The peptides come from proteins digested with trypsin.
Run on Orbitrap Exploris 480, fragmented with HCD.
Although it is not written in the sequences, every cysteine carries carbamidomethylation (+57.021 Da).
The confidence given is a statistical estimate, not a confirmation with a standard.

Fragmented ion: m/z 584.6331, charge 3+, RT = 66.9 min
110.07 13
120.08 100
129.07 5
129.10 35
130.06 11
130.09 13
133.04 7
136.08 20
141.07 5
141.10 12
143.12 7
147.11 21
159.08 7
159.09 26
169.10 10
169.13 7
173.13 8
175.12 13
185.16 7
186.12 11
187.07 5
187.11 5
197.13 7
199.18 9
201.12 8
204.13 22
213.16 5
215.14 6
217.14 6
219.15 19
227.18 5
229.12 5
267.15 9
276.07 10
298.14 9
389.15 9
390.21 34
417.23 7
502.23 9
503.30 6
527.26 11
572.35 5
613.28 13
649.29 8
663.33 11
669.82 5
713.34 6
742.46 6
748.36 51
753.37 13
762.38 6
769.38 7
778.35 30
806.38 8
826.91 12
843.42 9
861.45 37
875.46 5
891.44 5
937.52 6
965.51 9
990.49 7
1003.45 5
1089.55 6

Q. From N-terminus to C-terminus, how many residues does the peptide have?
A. Its length is 14 residues.

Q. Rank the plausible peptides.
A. VFTREDLIDCIWGK (99%)

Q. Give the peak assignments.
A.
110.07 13 none
120.08 100 immonium F
129.07 5 none
129.10 35 y1-H2O
130.06 11 none
130.09 13 y1-NH3
133.04 7 immonium C(cam)
136.08 20 none
141.07 5 none
141.10 12 none
143.12 7 none
147.11 21 y1
159.08 7 none
159.09 26 immonium W
169.10 10 none
169.13 7 none
173.13 8 none
175.12 13 none
185.16 7 none
186.12 11 y2-H2O
187.07 5 none
187.11 5 y2-NH3
197.13 7 none
199.18 9 int. LI-CO
201.12 8 int. DL-CO
204.13 22 y2
213.16 5 none
215.14 6 none
217.14 6 none
219.15 19 a2
227.18 5 int. LI
229.12 5 int. DL
267.15 9 none
276.07 10 int. DC
298.14 9 none
389.15 9 int. IDC
390.21 34 y3
417.23 7 none
502.23 9 int. TRED
503.30 6 y4
527.26 11 none
572.35 5 none
613.28 13 none
649.29 8 none
663.33 11 y5
669.82 5 none
713.34 6 none
742.46 6 none
748.36 51 b6
753.37 13 y12++
762.38 6 none
769.38 7 none
778.35 30 y6
806.38 8 none
826.91 12 y13++
843.42 9 none
861.45 37 b7
875.46 5 none
891.44 5 y7
937.52 6 none
965.51 9 none
990.49 7 none
1003.45 5 none
1089.55 6 b9